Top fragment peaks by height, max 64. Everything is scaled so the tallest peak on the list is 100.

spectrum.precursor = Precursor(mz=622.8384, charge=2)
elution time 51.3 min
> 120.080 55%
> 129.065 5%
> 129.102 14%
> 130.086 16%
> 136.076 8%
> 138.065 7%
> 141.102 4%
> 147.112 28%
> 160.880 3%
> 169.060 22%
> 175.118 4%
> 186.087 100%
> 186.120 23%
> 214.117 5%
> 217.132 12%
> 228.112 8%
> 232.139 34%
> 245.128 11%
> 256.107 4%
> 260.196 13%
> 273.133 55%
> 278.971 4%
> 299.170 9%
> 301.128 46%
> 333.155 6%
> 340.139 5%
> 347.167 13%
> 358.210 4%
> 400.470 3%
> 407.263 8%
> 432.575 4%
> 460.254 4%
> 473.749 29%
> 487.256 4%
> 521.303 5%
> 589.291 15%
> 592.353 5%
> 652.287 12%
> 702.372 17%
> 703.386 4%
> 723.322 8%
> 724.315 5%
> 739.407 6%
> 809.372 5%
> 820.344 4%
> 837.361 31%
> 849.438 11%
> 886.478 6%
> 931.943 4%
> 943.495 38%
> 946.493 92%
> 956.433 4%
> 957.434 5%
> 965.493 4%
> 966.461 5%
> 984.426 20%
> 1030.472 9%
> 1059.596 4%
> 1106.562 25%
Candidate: GQIPFIELN[Deamidated]GR
Certainty: 0.90
Modifications: deamidation on N9 | Formula: C56H89N15O17 | Precursor error: +4.9 ppm | Share of listed intensity explained: 48% | Bond coverage: 9 of 10 | Order not fixed by the main ion series: G1-Q2
Explained peaks:
  120.08 immonium F
  169.06 b2-17
  175.12 y1
  186.09 b2
  217.13 internal PF-28
  232.14 y2
  245.13 internal PF
  299.17 b3
  347.17 y3
  358.21 internal IPF
  460.25 y4
  473.75 y8^2
  487.26 internal PFIE
  589.29 y5
  702.37 y6
  849.44 y7
  946.49 y8

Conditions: Sample from Caenorhabditis elegans. Recorded for this sample: material: embryos; treatment: heat stress (26 °C); extract: GFP-Trap immunoprecipitation. Enzyme used for proteolysis: trypsin. Precursors were fragmented using HCD; instrument: Orbitrap Exploris 480.